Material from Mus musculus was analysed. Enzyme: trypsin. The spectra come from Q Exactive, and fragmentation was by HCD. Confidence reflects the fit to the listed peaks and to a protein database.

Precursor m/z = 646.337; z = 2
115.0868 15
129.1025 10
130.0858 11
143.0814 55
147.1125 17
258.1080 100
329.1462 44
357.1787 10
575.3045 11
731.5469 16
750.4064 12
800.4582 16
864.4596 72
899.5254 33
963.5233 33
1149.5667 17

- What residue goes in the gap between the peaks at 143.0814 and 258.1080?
  Measured gap 115.0266 versus residue mass 115.0269: a match to aspartate (D).

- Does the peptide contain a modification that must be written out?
  Yes, specifically a diglycine remnant of ubiquitin on K7 and oxidation on M8.

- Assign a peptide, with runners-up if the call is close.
  AADAVNK(gg)M(ox)TIK - 0.99

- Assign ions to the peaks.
  147.1125 y1 | 750.4064 y5 | 864.4596 y6 | 963.5233 y7 | 575.3045 y9++ | 143.0814 b2 | 258.1080 b3 | 329.1462 b4 | 129.1025 y1-H2O | 130.0858 y1-NH3 | 800.4582 y6-CH4SO | 899.5254 y7-CH4SO | 115.0868 a2 | 357.1787 internal ADAV

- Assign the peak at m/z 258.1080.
  It is b3 at m/z 258.1080: the first 3 residues (AAD), charge 1+.

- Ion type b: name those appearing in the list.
  b2, b3 and b4.

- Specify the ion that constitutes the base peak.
  The peak at m/z 258.1080 is b3: the first 3 residues (AAD), charge 1+.

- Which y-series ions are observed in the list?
  y1, y5, y6, y7 and y9.